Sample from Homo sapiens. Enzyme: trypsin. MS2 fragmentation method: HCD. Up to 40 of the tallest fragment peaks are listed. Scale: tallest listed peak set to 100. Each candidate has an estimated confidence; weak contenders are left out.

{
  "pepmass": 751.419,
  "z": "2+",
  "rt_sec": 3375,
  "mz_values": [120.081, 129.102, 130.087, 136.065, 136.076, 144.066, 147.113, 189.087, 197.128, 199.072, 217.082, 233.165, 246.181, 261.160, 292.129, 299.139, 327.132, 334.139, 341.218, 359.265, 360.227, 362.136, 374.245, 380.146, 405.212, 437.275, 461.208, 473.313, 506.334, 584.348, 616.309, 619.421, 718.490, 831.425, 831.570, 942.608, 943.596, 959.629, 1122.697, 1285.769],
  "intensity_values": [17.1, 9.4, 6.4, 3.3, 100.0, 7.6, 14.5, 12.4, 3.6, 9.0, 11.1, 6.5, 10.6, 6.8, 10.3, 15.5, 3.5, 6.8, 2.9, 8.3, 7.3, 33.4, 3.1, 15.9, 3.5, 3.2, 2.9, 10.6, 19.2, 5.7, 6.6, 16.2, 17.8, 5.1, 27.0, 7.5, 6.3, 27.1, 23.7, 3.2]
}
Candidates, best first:
- DTYYQLVLFLVK 99%
Explained intensity: 90%
Observed mass: 1500.823 Da
Marked peaks: y1 = 147.113; y2 = 246.181; y3 = 359.265; y4 = 506.334; y5 = 619.421; y6 = 718.490; y7 = 831.570; y8 = 959.629; y9 = 1122.697; y10 = 1285.769; b2 = 217.082; b3 = 380.146; y1-H2O = 129.102; y1-NH3 = 130.087; y8-NH3 = 942.608; b2-H2O = 199.072; b3-H2O = 362.136; a2 = 189.087; int. LF-CO = 233.165; int. LF = 261.160; int. YQ = 292.129; int. YY-CO = 299.139; int. YY = 327.132; int. QLV = 341.218; int. VLF = 360.227; int. LFL = 374.245; int. YQL = 405.212; int. LVLF = 473.313; F immonium = 120.081; Y immonium = 136.076